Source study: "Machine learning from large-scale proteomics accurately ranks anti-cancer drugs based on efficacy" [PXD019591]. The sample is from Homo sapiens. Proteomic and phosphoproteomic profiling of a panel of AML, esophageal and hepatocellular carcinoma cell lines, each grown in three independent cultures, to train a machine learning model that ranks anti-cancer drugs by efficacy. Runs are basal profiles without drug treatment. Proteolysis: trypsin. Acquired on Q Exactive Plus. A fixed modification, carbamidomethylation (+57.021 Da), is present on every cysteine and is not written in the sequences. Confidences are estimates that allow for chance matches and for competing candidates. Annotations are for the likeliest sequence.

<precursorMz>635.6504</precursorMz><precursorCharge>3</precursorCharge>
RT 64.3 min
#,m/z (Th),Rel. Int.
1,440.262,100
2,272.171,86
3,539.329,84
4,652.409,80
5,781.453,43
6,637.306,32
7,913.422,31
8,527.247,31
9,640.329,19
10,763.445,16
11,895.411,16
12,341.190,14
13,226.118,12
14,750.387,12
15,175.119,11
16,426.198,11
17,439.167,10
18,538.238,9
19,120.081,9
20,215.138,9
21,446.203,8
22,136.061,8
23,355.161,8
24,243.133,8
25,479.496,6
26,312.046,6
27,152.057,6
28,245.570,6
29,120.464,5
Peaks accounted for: 175.12 y1 | 272.17 y2 | 439.17 y3 | 538.24 y4 | 637.31 y5 | 750.39 y6 | 527.25 b5 | 640.33 b6 | 913.42 b9 | 341.19 y3-H3PO4 | 440.26 y4-H3PO4 | 539.33 y5-H3PO4 | 652.41 y6-H3PO4 | 781.45 y7-H3PO4 | 895.41 b9-H2O | 215.14 int(IT) | 226.12 int(PQ) | 243.13 int(LE) | 355.16 int(PQE) | 426.20 int(PQEA)
Call: TPQEAITDGLEIVVS[Phospho]PR (0.99)
Calculated monoisotopic mass: 1903.9292 Da
Share of listed intensity explained: 90%
Bonds covered: 9 of 16
Organism: Homo sapiens
Measured neutral mass: 1903.929 Da
Residues the ladder does not order: T1-A5, T7-G9, L10-E11